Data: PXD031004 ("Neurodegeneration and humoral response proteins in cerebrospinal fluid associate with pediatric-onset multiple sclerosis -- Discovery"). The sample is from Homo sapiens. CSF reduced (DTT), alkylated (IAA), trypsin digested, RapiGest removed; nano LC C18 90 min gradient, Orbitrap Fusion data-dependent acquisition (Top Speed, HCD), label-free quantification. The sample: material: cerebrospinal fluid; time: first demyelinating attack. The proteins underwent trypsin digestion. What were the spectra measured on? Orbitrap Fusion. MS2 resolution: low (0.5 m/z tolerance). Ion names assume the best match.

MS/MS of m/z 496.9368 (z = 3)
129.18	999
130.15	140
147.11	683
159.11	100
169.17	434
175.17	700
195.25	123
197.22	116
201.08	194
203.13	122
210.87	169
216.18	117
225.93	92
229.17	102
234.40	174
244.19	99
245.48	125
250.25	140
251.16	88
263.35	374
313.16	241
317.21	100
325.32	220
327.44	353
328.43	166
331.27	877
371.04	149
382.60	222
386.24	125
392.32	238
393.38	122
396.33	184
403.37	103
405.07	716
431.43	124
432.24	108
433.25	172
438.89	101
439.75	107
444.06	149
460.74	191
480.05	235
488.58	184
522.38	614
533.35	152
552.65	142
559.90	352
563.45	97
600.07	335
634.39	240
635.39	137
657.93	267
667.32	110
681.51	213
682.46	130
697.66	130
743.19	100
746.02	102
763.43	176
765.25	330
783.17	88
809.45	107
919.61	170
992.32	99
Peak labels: y1+ +R at 175.17, y2+ +R at 331.27, y7+ at 919.61, y9++ +QA at 559.90, b3+ +EKI at 371.04, b4++ +Q at 250.25, b11++ at 657.93, y2-H2O+ at 313.16
Likeliest peptide: EKIQAIIDSC(cam)RR (low)
Precursor neutral mass: 1487.789 Da